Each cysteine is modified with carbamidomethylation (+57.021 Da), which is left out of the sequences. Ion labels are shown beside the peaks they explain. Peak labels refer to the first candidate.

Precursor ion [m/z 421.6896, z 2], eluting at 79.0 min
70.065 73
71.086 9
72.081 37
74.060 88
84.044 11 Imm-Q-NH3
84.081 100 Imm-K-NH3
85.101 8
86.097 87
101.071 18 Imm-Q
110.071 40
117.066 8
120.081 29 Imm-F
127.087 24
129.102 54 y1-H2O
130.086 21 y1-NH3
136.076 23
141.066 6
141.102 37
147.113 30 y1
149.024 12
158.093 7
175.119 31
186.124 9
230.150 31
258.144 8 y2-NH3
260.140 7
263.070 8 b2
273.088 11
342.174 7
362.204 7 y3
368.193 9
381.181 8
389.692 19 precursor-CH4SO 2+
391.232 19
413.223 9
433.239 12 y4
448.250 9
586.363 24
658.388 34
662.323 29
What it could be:
  M[Oxidation]DFASQK | 90%
Molecular formula: C35H55N9O13S | Theoretical neutral mass: 841.3640 Da | Share of listed intensity explained: 31% | Bond coverage: 4 of 6 | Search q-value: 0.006 | Observed mass: 841.365 Da

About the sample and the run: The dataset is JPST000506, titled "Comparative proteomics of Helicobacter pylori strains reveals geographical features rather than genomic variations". Recorded for this sample: organism: Helicobacter pylori. Digestion protease: trypsin.